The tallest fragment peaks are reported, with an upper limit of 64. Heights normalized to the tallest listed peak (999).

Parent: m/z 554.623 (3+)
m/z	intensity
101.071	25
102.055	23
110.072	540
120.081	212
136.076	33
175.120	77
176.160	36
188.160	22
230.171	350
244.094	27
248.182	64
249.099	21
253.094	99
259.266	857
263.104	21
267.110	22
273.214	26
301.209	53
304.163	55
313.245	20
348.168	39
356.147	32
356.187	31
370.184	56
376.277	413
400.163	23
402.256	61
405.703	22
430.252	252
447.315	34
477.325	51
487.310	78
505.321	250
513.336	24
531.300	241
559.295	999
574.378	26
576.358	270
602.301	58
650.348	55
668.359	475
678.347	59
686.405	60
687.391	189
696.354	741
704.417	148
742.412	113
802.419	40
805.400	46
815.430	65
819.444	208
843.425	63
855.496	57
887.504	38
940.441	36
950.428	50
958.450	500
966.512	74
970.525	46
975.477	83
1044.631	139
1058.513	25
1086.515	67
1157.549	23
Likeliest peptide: (tmt)-AEEHFDQAEK(tmt)
Confidence: 99%
Next best: none
Chemical formula: C67[13C]8H114N16[15N]2O24
Share of listed intensity explained: 75%
Backbone bonds with an ion: 9 of 9
From protein: Uncharacterized protein YrhO (yrhO, O05405)
Protein's organism: Bacillus subtilis
Precursor neutral mass: 1660.847 Da
Marked peaks:
559.295 → b3
696.354 → b4
110.072 → imm(H)
958.450 → b6
668.359 → a4
376.277 → y1
230.171 → tag ion
576.358 → y3
430.252 → b2
505.321 → y2
531.300 → a3
120.081 → imm(F)
819.444 → y5
687.391 → y4-NH3
704.417 → y4
487.310 → y2-H2O
966.512 → y6
1086.515 → b7
815.430 → a5
843.425 → b5
402.256 → a2
686.405 → y4-H2O
678.347 → b4-H2O
301.209 → b1
802.419 → y5-NH3
940.441 → b6-H2O
244.094 → internal DQ
273.214 → a1
1058.513 → a7
101.071 → imm(Q)
1157.549 → b8
102.055 → imm(E)
400.163 → internal HFD
267.110 → internal EH
263.104 → internal FD
249.099 → internal EH-H2O

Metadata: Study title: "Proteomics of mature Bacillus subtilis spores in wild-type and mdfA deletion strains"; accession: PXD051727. Source species: Bacillus subtilis PY79. The sample: strain: PY79; material: mature spores; extract: high pH reversed-phase peptide fraction; fraction: 1. The enzyme used for digestion was trypsin. Measured on Orbitrap Fusion.